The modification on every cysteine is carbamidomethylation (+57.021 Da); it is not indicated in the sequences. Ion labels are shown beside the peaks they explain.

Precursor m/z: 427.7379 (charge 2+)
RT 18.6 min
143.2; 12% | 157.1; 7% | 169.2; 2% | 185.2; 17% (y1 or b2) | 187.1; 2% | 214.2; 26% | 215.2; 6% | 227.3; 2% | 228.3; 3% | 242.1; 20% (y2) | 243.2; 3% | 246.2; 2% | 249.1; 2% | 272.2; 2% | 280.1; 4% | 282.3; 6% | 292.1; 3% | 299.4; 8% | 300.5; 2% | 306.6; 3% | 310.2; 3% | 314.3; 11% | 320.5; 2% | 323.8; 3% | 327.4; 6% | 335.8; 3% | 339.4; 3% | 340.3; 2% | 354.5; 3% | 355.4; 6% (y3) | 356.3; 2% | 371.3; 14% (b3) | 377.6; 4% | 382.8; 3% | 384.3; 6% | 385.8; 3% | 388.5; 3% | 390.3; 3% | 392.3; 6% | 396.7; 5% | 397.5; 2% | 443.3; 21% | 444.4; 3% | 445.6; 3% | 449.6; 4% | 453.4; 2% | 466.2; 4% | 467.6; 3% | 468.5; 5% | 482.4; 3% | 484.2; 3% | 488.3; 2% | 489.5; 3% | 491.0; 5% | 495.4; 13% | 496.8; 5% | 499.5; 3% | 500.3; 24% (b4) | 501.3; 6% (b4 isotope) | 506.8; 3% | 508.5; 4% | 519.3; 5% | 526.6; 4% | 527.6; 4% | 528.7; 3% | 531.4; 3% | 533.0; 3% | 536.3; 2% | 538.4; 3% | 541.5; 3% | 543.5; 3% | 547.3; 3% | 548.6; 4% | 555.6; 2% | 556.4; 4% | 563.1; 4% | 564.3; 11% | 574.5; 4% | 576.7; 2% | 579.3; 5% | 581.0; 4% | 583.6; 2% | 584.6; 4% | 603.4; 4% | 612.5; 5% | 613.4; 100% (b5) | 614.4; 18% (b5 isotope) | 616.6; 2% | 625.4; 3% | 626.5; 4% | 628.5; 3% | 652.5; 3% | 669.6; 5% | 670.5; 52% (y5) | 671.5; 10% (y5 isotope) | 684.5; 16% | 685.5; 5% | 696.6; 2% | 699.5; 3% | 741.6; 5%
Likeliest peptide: LAWELGR[Label:13C(6)15N(4)] - 99%
Modifications: a heavy SILAC label on R7 | Chemical formula: C33[13C]6H61N7[15N]4O10 | Monoisotopic mass: 853.4686 Da | Error: -8.5 ppm | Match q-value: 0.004 | Organism: Mus musculus

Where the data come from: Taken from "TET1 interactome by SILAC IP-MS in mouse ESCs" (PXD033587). The biological material was derived from Mus musculus. Conditions of this sample: material: embryonic stem cells; silac mix: empty vector IP (light) vs Tet1 FLAG IP (heavy). Digested with trypsin. The fragmentation method was CID, and the measurements were made on LTQ Orbitrap Velos. The fragment scans are low resolution (about ±0.5 m/z).